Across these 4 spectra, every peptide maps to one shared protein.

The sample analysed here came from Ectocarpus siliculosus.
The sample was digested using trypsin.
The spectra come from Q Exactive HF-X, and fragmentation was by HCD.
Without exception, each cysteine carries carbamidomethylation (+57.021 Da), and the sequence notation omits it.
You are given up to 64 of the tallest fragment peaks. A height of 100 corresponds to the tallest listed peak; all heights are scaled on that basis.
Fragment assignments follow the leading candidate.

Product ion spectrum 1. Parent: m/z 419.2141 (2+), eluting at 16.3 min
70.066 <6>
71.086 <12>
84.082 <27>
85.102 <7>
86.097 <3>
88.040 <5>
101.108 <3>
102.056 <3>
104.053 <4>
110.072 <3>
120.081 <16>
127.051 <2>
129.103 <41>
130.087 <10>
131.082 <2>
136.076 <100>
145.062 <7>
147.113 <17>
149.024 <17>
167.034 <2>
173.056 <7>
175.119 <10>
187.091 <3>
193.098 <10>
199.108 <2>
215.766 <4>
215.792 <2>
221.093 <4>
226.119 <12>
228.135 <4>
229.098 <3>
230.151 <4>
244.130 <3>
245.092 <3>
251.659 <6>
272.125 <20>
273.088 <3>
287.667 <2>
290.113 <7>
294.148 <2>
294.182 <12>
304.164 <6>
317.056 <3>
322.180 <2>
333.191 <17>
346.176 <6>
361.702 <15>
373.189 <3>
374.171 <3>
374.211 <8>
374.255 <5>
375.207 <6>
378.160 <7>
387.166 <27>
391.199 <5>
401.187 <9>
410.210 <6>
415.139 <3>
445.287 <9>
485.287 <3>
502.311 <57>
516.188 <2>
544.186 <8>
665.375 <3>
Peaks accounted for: 147.113 [y1], 374.255 [y3], 445.287 [y4], 502.311 [y5], 251.659 [y5²⁺], 665.375 [y6], 333.191 [y6²⁺], 361.702 [y7²⁺], 173.056 [b2], 129.103 [y1-H2O], 130.087 [y1-NH3], 485.287 [y5-NH3], 88.040 [a1], 145.062 [a2], 410.210 [parent-H2O²⁺], 193.098 [internal GY-CO], 221.093 [internal GY], 84.082 [immonium K-NH3], 101.108 [immonium K], 136.076 [immonium Y]
Candidate: DGYGAARK
ID confidence: 0.99

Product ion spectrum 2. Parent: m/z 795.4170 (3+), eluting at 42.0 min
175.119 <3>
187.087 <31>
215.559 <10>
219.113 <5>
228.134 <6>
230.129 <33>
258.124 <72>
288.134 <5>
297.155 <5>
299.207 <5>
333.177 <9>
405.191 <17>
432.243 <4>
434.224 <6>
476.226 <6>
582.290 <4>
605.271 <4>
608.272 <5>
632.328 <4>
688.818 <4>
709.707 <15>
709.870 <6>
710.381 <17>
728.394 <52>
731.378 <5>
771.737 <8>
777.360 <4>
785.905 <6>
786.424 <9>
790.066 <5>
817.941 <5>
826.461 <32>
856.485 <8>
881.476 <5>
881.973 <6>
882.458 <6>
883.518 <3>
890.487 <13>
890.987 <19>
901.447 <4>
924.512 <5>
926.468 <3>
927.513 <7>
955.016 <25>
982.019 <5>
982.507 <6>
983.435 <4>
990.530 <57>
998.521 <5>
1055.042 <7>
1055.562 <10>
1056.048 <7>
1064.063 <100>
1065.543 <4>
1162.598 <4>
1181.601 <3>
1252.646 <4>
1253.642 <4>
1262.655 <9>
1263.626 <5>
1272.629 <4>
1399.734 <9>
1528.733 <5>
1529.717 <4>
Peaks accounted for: 333.177 [y3], 432.243 [y4], 728.394 [y7], 856.485 [y8], 927.513 [y9], 826.461 [y16²⁺], 890.487 [y17²⁺], 955.016 [y18²⁺], 990.530 [y19²⁺], 1064.063 [y20²⁺], 709.707 [y20³⁺], 771.737 [y21³⁺], 258.124 [b2], 405.191 [b3], 476.226 [b4], 605.271 [b5], 1528.733 [b14], 1055.042 [b20²⁺], 710.381 [y7-H2O], 817.941 [y16-NH3²⁺], 881.476 [y17-H2O²⁺], 881.973 [y17-NH3²⁺], 982.019 [y19-NH3²⁺], 1055.562 [y20-NH3²⁺], 1065.543 [b9-H2O], 230.129 [a2], 219.113 [internal FA], 228.134 [internal QV], 297.155 [internal PAQ], 582.290 [internal PAQVGE], 890.987 [y17²⁺ 13C]
Candidate: AWFAEQPRPTATTAKPAQVGEK
ID confidence: 0.99

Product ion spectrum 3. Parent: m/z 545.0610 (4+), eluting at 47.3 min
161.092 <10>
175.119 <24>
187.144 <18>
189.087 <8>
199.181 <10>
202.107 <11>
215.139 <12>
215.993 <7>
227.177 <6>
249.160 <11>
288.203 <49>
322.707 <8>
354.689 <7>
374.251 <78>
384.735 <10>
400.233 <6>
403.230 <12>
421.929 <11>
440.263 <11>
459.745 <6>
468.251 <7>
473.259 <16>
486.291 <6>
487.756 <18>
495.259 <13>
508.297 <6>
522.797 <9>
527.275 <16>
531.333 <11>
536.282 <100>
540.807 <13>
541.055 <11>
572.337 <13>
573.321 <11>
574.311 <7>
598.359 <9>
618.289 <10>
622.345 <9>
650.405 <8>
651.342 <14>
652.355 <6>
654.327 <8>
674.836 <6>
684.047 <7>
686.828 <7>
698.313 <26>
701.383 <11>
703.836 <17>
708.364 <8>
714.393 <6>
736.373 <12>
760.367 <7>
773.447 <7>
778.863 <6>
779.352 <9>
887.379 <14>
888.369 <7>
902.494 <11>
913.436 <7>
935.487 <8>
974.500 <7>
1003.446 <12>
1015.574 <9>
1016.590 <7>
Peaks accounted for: 175.119 [y1], 288.203 [y2], 403.230 [y3], 531.333 [y4], 322.707 [y5²⁺], 773.447 [y6], 902.494 [y7], 1015.574 [y8], 508.297 [y8²⁺], 572.337 [y9²⁺], 622.345 [y15³⁺], 708.364 [b6], 354.689 [b6²⁺], 935.487 [b8], 468.251 [b8²⁺], 459.745 [b8-NH3²⁺], 573.321 [b10-NH3²⁺], 540.807 [parent-NH3⁴⁺], 541.055 [parent-NH3⁴⁺ 13C]
Candidate: KALHEEINVKIEEIKDLR
ID confidence: 0.99

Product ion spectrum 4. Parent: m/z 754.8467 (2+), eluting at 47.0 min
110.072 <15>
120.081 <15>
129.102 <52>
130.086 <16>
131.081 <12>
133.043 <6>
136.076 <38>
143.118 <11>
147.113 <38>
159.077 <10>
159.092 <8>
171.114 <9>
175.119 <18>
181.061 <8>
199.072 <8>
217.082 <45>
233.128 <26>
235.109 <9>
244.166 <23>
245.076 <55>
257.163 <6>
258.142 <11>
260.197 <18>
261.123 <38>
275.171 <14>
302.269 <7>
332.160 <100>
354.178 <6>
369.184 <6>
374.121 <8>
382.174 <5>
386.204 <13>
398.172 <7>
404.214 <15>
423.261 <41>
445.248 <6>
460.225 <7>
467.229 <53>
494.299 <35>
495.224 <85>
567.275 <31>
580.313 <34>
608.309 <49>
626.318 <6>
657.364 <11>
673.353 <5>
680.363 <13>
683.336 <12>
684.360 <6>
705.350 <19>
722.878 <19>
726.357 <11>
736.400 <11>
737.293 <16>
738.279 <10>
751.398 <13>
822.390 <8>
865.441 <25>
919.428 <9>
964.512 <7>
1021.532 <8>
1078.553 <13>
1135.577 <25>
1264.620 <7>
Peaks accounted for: 147.113 [y1], 275.171 [y2], 404.214 [y3], 567.275 [y4], 680.363 [y5], 751.398 [y6], 865.441 [y7], 964.512 [y8], 1021.532 [y9], 1078.553 [y10], 1135.577 [y11], 1264.620 [y12], 245.076 [b2], 374.121 [b3], 129.102 [y1-H2O], 130.086 [y1-NH3], 257.163 [y2-H2O], 258.142 [y2-NH3], 386.204 [y3-H2O], 217.082 [a2], 136.076 [immonium Y]
Candidate: DEEGGGVNALYEQK
ID confidence: 0.99

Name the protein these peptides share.
Uncharacterized protein (Esi_0006_0221, D8LQP1).

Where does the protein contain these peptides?
DGYGAARK (170-177), DEEGGGVNALYEQK (208-221), KALHEEINVKIEEIKDLR (222-239), AWFAEQPRPTATTAKPAQVGEK (413-434).

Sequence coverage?
Sequence coverage: 62/617 residues, 10%.